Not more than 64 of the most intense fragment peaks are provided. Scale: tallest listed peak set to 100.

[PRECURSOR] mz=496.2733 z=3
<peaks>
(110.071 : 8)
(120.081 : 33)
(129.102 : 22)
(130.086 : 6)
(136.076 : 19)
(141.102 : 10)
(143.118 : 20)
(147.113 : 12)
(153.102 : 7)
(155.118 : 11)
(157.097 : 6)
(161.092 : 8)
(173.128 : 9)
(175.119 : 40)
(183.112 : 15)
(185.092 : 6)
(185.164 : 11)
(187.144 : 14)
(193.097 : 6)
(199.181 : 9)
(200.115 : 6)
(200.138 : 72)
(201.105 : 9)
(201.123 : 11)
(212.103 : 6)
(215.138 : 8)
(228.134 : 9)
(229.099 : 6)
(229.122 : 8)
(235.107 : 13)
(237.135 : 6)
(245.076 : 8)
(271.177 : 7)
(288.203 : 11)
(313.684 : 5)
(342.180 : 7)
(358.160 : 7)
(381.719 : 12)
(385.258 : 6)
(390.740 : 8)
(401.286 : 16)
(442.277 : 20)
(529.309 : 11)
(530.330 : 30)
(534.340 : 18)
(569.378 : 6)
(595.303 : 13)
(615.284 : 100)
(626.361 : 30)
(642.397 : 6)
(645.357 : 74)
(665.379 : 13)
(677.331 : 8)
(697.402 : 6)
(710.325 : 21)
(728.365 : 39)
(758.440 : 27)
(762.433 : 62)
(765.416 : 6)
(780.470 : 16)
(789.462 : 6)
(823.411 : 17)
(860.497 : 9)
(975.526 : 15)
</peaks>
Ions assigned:
175.12,y1
626.36,y6
442.28,y4
136.08,immonium Y
529.31,y5
141.10,a2
677.33,b6
697.40,y7
313.68,y6^2
Candidate: APTLYMIAPSPAVR
Probability correct: 90%
Modified residues: none
Formula: C68H111N17O18S
Theoretical neutral mass: 1485.8014 Da
Precursor mass error: -2.2 ppm
Intensity explained: 14%
Bond coverage: 6 of 13
Neutral mass: 1485.798 Da
Residues whose order the peaks leave open: A1-M6, P11-V13
Probable co-eluting peptide: GRTQGDILDEILR [z=3] - y2 288.20, y3 401.29, y4 530.33, b6 615.28, y5 645.36, b7 728.37, y6 758.44

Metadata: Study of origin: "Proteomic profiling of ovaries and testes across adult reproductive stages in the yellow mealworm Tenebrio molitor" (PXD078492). Derived from Tenebrio molitor. Conditions of this sample: material: ovary; time: 1 days post-eclosion. Proteolytic enzyme: trypsin. MS instrument: Q Exactive HF | fragmentation: HCD.